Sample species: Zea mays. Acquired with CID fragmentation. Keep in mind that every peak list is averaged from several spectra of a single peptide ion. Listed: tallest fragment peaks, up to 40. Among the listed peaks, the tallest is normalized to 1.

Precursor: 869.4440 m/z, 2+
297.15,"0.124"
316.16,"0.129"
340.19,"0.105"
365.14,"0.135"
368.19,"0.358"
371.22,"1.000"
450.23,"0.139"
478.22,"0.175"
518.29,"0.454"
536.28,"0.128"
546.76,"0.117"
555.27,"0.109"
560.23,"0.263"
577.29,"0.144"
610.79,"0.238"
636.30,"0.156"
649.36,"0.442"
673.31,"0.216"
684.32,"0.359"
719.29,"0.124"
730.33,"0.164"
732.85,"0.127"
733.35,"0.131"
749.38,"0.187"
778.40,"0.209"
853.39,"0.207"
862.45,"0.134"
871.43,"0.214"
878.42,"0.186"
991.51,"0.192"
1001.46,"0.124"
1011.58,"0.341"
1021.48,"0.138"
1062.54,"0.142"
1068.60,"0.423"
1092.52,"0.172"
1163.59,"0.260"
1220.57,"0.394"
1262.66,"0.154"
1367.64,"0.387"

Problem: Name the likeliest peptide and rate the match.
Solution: {"GPAAAPAIEDQAQFPALA": "98%"}

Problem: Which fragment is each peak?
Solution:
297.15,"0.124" [b4]
316.16,"0.129" [internal FPA]
340.19,"0.105" [a5]
365.14,"0.135" [?]
368.19,"0.358" [b5]
371.22,"1.000" [y4]
450.23,"0.139" [?]
478.22,"0.175" [?]
518.29,"0.454" [y5]
536.28,"0.128" [b7]
546.76,"0.117" [?]
555.27,"0.109" [?]
560.23,"0.263" [?]
577.29,"0.144" [?]
610.79,"0.238" [?]
636.30,"0.156" [?]
649.36,"0.442" [b8]
673.31,"0.216" [?]
684.32,"0.359" [?]
719.29,"0.124" [?]
730.33,"0.164" [?]
732.85,"0.127" [?]
733.35,"0.131" [?]
749.38,"0.187" [?]
778.40,"0.209" [b9]
853.39,"0.207" [?]
862.45,"0.134" [?]
871.43,"0.214" [?]
878.42,"0.186" [?]
991.51,"0.192" [?]
1001.46,"0.124" [?]
1011.58,"0.341" [?]
1021.48,"0.138" [b11]
1062.54,"0.142" [?]
1068.60,"0.423" [?]
1092.52,"0.172" [b12]
1163.59,"0.260" [?]
1220.57,"0.394" [b13]
1262.66,"0.154" [?]
1367.64,"0.387" [b14]

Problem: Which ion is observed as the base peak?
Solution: The ion observed at m/z 371.22 is y4. It represents the last 4 residues (PALA), charge 1+.

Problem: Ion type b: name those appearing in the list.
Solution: b4, b5, b7, b8, b9, b11, b12, b13 and b14.

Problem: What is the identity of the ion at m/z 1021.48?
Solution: The ion b11 gives the peak at m/z 1021.48; it corresponds to the first 11 residues (GPAAAPAIEDQ), charge 1+.

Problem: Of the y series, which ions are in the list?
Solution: y4 and y5.